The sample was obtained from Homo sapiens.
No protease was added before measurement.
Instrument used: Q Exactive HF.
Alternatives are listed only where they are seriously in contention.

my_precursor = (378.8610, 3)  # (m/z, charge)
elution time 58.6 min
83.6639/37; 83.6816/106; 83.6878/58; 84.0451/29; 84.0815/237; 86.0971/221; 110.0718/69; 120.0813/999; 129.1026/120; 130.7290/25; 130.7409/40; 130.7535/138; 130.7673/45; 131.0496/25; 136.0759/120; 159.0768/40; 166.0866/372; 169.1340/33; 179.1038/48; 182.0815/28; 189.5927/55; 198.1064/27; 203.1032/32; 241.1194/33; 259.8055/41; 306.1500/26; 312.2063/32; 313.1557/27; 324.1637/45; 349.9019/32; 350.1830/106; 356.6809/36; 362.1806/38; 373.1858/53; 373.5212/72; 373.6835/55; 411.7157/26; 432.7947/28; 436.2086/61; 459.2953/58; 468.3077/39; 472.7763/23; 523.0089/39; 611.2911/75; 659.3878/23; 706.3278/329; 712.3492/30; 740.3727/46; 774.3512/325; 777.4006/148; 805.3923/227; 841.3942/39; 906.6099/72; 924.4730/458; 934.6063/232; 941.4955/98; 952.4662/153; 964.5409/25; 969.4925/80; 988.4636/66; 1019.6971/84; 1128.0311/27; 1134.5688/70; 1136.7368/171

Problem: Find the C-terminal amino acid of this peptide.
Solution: Residue: phenylalanine (F).

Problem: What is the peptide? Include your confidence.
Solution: KEHGDRVFF
Confidence: 99%
Close rivals: none

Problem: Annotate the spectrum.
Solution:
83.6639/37 unassigned; 83.6816/106 unassigned; 83.6878/58 unassigned; 84.0451/29 imm(E-H2O); 84.0815/237 imm(K-NH3); 86.0971/221 unassigned; 110.0718/69 imm(H); 120.0813/999 imm(F); 129.1026/120 unassigned; 130.7290/25 unassigned; 130.7409/40 unassigned; 130.7535/138 unassigned; 130.7673/45 unassigned; 131.0496/25 unassigned; 136.0759/120 unassigned; 159.0768/40 unassigned; 166.0866/372 y1; 169.1340/33 unassigned; 179.1038/48 unassigned; 182.0815/28 unassigned; 189.5927/55 b3-NH3^2; 198.1064/27 b3^2; 203.1032/32 unassigned; 241.1194/33 b2-NH3; 259.8055/41 unassigned; 306.1500/26 unassigned; 312.2063/32 unassigned; 313.1557/27 y2; 324.1637/45 unassigned; 349.9019/32 unassigned; 350.1830/106 unassigned; 356.6809/36 unassigned; 362.1806/38 b6^2; 373.1858/53 p-NH3^3; 373.5212/72 p-NH3^3 13C; 373.6835/55 unassigned; 411.7157/26 b7^2; 432.7947/28 unassigned; 436.2086/61 unassigned; 459.2953/58 unassigned; 468.3077/39 unassigned; 472.7763/23 unassigned; 523.0089/39 unassigned; 611.2911/75 unassigned; 659.3878/23 unassigned; 706.3278/329 b6-NH3; 712.3492/30 unassigned; 740.3727/46 y6; 774.3512/325 unassigned; 777.4006/148 unassigned; 805.3923/227 b7-NH3; 841.3942/39 unassigned; 906.6099/72 unassigned; 924.4730/458 unassigned; 934.6063/232 unassigned; 941.4955/98 a8; 952.4662/153 b8-NH3; 964.5409/25 unassigned; 969.4925/80 b8; 988.4636/66 y8-H2O; 1019.6971/84 unassigned; 1128.0311/27 unassigned; 1134.5688/70 p; 1136.7368/171 unassigned

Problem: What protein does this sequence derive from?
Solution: Activating signal cointegrator 1 complex subunit 3 (ASCC3, Q8N3C0), residues 155 to 163.

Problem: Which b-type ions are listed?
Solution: b3, b6, b7 and b8.